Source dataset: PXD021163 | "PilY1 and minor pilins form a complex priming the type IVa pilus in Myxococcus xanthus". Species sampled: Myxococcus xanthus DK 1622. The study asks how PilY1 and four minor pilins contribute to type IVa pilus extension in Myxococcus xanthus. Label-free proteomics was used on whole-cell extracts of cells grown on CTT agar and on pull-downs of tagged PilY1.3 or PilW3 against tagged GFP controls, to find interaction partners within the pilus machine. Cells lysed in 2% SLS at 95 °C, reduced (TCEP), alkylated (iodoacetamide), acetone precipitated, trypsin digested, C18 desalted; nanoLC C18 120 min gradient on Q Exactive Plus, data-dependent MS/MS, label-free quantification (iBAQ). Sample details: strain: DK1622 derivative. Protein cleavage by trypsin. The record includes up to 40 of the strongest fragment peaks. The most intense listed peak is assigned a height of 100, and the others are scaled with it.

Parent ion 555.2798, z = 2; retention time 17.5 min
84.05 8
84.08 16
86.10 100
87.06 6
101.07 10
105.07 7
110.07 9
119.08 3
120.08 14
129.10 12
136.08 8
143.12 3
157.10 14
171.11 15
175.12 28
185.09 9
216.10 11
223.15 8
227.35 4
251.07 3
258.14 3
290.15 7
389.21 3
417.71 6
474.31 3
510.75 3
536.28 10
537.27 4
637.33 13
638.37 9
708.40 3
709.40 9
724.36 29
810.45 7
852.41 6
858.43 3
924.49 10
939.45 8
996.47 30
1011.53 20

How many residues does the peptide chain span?
10 residues long.

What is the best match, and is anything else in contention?
IGSQSTFVDR, very likely, 90%

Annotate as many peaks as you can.
175.12: y1+, 290.15: y2+, 389.21: y3+, 536.28: y4+, 637.33: y5+, 724.36: y6+, 852.41: y7+, 939.45: y8+, 996.47: y9+, 171.11: b2+, 258.14: b3+, 417.71: y7-H2O++, 143.12: a2+, 216.10: internal-SQ, 84.05: immonium Q-NH3, 86.10: immonium L/I, 101.07: immonium Q, 120.08: immonium F

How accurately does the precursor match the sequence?
The computed m/z is 555.2829; the error is therefore -5.6 ppm.